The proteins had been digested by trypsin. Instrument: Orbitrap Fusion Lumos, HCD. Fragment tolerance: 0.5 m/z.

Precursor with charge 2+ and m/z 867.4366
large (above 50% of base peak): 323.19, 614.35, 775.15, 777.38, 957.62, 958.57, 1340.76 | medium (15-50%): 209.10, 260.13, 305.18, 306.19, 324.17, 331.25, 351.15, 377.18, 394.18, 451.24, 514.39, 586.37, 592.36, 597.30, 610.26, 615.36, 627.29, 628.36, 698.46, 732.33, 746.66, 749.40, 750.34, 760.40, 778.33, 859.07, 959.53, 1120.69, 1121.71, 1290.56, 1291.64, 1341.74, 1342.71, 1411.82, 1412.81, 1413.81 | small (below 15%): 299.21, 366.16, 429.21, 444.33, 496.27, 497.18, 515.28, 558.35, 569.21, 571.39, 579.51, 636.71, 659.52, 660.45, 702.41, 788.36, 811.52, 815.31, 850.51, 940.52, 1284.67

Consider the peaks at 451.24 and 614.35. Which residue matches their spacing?
The interval measures 163.11 and matches tyrosine (Y), residue mass 163.06.

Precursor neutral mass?
By the relation M = (m/z − 1.00728) × 2, M is 1732.859 Da.

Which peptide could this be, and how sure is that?
ANHAGYYPNSTNIALK (0.99)

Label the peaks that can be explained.
mz,ion
957.62,y9
323.19,b3
1340.76,y12
958.57,y9 isotope
777.38,b7
775.15,y14(2+)
614.35,b6
1341.74,y12 isotope
1120.69,y10
305.18,b3-H2O
394.18,b4
1411.82,y13
451.24,b5
1121.71,y10 isotope
260.13,y2
586.37,a6
331.25,y3
615.36,b6 isotope
1290.56,b12
597.30,b6-NH3
377.18,b4-NH3
778.33,b7 isotope
760.40,b7-NH3
749.40,a7
1291.64,b12 isotope
366.16,a4
558.35,y5
444.33,y4
702.41,b13(2+)
659.52,y6
940.52,y9-NH3